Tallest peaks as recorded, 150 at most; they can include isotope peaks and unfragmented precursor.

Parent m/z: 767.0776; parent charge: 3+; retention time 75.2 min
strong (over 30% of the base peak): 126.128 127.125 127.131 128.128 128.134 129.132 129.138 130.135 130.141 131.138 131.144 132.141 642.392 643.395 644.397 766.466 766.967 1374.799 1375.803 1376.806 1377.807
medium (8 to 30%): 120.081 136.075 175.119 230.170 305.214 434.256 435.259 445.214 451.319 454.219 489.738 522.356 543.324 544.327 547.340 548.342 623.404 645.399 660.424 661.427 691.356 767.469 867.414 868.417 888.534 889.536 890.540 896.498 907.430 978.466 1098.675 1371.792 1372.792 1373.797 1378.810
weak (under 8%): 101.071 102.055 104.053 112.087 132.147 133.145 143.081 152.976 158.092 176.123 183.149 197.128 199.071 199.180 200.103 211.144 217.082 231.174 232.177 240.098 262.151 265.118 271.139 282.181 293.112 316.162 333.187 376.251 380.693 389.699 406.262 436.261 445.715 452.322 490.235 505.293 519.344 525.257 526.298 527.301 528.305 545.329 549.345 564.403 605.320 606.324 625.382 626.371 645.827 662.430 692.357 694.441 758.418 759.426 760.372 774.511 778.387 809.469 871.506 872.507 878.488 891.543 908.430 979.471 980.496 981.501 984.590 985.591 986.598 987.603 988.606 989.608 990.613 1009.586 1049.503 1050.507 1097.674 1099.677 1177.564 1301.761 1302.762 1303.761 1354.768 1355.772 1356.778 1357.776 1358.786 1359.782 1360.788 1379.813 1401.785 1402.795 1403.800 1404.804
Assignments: 451.319 = y1, 522.356 = y2, 623.404 = y3, 694.441 = y4, 809.469 = y5, 896.498 = y6, 1009.586 = y7, 376.251 = b1, 505.293 = b2, 691.356 = b4, 778.387 = b5, 907.430 = b6, 978.466 = b7, 1049.503 = b8, 1177.564 = b9, 878.488 = y6-H2O, 1374.799 = y11-H2O, 760.372 = b5-H2O, 101.071 = immonium Q, 102.055 = immonium E, 305.214 = intact tag, 126.128 = tag reporter, 127.125 = tag reporter, 127.131 = tag reporter, 128.128 = tag reporter, 128.134 = tag reporter, 129.132 = tag reporter, 129.138 = tag reporter, 130.135 = tag reporter, 130.141 = tag reporter, 131.138 = tag reporter, 131.144 = tag reporter, 132.141 = tag reporter, 132.147 = tag reporter, 133.145 = tag reporter, 452.322 = y1 iso1, 692.357 = b4 iso1, 908.430 = b6 iso1, 979.471 = b7 iso1, 1050.507 = b8 iso1, 1375.803 = y11-H2O iso1, 1376.806 = y11-H2O iso2, 1377.807 = y11-H2O iso3
Match: (+304.21)-AEGESEAAQLISDATAK(+304.21) [very strong]
Elemental formula: C85[13C]14H165N21[15N]4O36; Theoretical neutral mass: 2298.2200 Da; Error: -3.9 ppm; Backbone bonds with an ion: 15 of 16; Measured neutral mass: 2298.211 Da

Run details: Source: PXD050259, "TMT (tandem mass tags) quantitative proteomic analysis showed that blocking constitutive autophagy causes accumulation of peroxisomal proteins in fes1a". The sample was taken from Arabidopsis thaliana. The sample: material: seedlings; medium: MS solid medium. For digestion, trypsin was used. Spectra from Q Exactive HF, fragmentation method HCD.